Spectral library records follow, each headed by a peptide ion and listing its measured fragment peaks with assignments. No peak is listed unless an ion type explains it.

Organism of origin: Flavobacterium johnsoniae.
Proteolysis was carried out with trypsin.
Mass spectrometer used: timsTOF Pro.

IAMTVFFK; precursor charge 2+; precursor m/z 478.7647
294.178[14%] [y(2)]
441.248[18%] [y(3)]
523.282[12%] [y(4)-17]
540.322[14%] [y(4)]
641.357[6%] [y(5)]
772.403[13%] [y(6)]
843.442[100%] [y(7)]
Confidence: 0.99

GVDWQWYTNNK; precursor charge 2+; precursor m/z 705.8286
261.157[4%] [y(2)]
272.123[13%] [b(3)]
379.159[4%] [internal-YTN]
430.207[5%] [a(4)]
458.205[9%] [b(4)]
459.225[4%] [y(4)-17]
476.244[39%] [y(4)]
569.236[7%] [b(5)-17]
619.271[8%] [y(9)-17^2]
622.288[9%] [y(5)-17]
639.308[43%] [y(5)]
755.321[4%] [b(6)-17]
772.336[10%] [b(6)]
808.355[4%] [y(6)-17]
825.392[100%] [y(6)]
935.422[16%] [b(7)]
953.450[38%] [y(7)]
1139.529[18%] [y(8)]
1254.539[26%] [y(9)]
Confidence: 0.99

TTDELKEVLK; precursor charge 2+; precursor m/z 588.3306
260.198[3%] [y(2)]
528.799[4%] [y(9)-18^2]
537.812[15%] [y(9)^2]
560.263[4%] [b(5)]
579.332[4%] [prec-18^2]
729.486[7%] [y(6)]
799.383[3%] [b(7)-18]
817.400[2%] [b(7)]
840.519[5%] [y(7)-18]
858.528[3%] [y(7)]
916.469[4%] [b(8)]
955.553[4%] [y(8)-18]
973.553[6%] [y(8)]
1175.651[100%] [prec]
Confidence: 0.99

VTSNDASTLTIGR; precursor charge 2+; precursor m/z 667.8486
215.115[8%] [y(2)-17]
270.144[15%] [b(3)-18]
285.118[7%] [internal-TSN-18]
303.129[6%] [internal-TSN]
345.221[14%] [y(3)]
388.147[5%] [internal-SNDA]
418.153[6%] [internal-TSND]
446.276[40%] [y(4)]
500.207[9%] [b(5)-17]
517.221[20%] [b(5)]
558.789[15%] [y(11)-18^2]
559.353[41%] [y(5)]
567.788[10%] [y(11)^2]
618.315[13%] [y(12)^2]
659.349[15%] [prec-17^2]
660.406[41%] [y(6)]
747.436[100%] [y(7)]
818.474[42%] [y(8)]
933.497[51%] [y(9)]
1047.546[8%] [y(10)]
1134.572[74%] [y(11)]
1334.697[58%] [prec]
Confidence: 0.99